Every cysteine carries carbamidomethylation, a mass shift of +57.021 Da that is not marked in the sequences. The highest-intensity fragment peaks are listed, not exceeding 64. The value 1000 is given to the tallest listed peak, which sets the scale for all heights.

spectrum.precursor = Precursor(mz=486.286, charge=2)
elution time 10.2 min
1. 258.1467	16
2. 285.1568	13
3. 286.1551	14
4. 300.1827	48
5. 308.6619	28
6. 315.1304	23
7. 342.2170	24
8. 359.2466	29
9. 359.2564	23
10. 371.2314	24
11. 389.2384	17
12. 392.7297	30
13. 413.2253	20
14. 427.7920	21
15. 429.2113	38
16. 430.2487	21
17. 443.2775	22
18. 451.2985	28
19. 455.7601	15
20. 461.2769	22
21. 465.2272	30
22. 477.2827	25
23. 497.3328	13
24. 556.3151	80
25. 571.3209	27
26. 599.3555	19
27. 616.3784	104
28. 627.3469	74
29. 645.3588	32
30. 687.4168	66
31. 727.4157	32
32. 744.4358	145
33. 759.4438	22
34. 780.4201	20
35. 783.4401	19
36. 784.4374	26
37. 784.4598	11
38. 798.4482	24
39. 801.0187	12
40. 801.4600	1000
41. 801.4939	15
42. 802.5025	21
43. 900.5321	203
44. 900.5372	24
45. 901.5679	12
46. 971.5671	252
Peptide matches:
#1 AVGGAEKIAR, very strong
Calculated monoisotopic mass: 970.5560 Da | Explained intensity: 74% | Protein match: Probable cytosol aminopeptidase (pepA, Q57E51) | Organism: Brucella abortus | Order taken from the database: E6-R10
Peak identities: 258.1467 -> internal EK | 285.1568 -> b4 | 300.1827 -> y5-NH3^2 | 315.1304 -> internal GGAE | 342.2170 -> y3-NH3 | 371.2314 -> internal EKI | 477.2827 -> parent-H2O^2 | 599.3555 -> y5-NH3 | 616.3784 -> y5 | 687.4168 -> y6 | 727.4157 -> y7-NH3 | 744.4358 -> y7 | 780.4201 -> b9-NH3 | 783.4401 -> y8-H2O | 784.4374 -> y8-NH3 | 801.4600 -> y8 | 900.5321 -> y9 | 971.5671 -> parent

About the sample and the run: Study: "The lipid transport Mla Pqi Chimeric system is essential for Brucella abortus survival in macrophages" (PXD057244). Sampled organism(s): Brucella abortus. Experimental condition: material: cell lysate; extract: Strep-tag affinity pull-down of MpcA (MagStrep XT beads). Protein digestion was performed with trypsin. Instrument for these spectra: timsTOF Pro.